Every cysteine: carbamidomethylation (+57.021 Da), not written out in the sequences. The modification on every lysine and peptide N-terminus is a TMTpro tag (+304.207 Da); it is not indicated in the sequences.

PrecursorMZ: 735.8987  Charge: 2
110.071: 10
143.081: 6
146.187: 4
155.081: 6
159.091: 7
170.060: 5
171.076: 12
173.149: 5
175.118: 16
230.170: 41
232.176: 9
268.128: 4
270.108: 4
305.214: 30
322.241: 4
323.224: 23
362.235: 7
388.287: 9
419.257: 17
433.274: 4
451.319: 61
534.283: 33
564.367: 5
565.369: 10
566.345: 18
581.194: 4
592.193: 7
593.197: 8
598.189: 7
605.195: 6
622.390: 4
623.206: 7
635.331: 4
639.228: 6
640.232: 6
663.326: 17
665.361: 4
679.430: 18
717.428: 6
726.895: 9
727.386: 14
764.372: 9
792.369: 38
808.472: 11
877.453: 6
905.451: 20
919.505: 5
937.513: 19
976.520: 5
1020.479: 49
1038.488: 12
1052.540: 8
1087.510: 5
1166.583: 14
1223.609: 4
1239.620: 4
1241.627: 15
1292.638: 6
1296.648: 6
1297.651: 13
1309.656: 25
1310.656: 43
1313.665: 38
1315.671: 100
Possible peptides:
1. NDEELN(+0.98)K (99%)
Calculated mass: 1469.7859 Da; Precursor error: -2.1 ppm; Share of listed intensity explained: 41%; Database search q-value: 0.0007; Observed mass: 1469.783 Da; Residues the ladder does not order: none
Assigned peaks:
- 451.319: y1
- 566.345: y2
- 679.430: y3
- 808.472: y4
- 937.513: y5
- 1052.540: y6
- 419.257: b1
- 534.283: b2
- 663.326: b3
- 792.369: b4
- 905.451: b5
- 1020.479: b6
- 919.505: y5-H2O
- 635.331: a3
- 764.372: a4
- 877.453: a5
- 726.895: p-H2O++
- 727.386: p-NH3++
- 305.214: cleaved tag

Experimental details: This sample is of Homo sapiens origin. Enzymatic digestion was performed using trypsin. Recorded with HCD fragmentation (instrument: Orbitrap Exploris 480).